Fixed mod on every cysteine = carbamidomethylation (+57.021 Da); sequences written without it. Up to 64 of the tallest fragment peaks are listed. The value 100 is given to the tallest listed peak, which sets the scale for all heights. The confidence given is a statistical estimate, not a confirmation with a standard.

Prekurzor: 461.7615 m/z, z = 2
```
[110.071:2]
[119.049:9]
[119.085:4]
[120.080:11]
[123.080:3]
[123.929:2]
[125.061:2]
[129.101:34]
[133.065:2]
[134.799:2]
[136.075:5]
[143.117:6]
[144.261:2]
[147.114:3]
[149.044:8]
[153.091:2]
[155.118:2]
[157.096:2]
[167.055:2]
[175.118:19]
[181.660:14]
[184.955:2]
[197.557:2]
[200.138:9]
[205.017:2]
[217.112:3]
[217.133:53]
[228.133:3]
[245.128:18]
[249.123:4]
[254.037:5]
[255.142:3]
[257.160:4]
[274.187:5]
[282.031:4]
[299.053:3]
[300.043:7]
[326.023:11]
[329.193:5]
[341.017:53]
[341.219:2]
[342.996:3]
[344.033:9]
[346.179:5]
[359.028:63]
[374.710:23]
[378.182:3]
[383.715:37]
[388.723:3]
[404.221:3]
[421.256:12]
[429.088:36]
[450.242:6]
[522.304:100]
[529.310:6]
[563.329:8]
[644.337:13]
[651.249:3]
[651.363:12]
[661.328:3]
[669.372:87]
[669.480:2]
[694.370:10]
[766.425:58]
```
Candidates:
* GVPFTFVR (confidence 0.99)
Modifications: none | Formula: C45H67N11O10 | Calculated monoisotopic mass: 921.5072 Da | Error: +1.3 ppm | Share of listed intensity explained: 58% | Cleavages seen: 6 of 7 | From protein: HTH-type transcriptional regulator RamB (ramB, P9WMI1) | Location: 319-326 | Neutral mass: 921.508 Da | Order taken from the database: G1-V2
Fragment annotation:
175.118 y1
274.187 y2
421.256 y3
522.304 y4
669.372 y5
766.425 y6
383.715 y6 2+
157.096 b2
257.160 y2-NH3
651.363 y5-H2O
374.710 y6-H2O 2+
129.101 a2
217.133 PF-CO internal
245.128 PF internal
249.123 FT internal
346.179 PFT internal
120.080 imm(F)
Further peaks fit a co-eluting peptide: VAVAVNALDSIGPR [z=3] - y3 329.193, b4 341.219, y5 529.310, y6 644.337

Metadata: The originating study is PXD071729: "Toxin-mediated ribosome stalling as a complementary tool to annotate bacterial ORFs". The sample was obtained from Mycobacterium tuberculosis H37Rv. Peptides were generated by digestion with trypsin. The experiment used Orbitrap Eclipse as its mass spectrometer.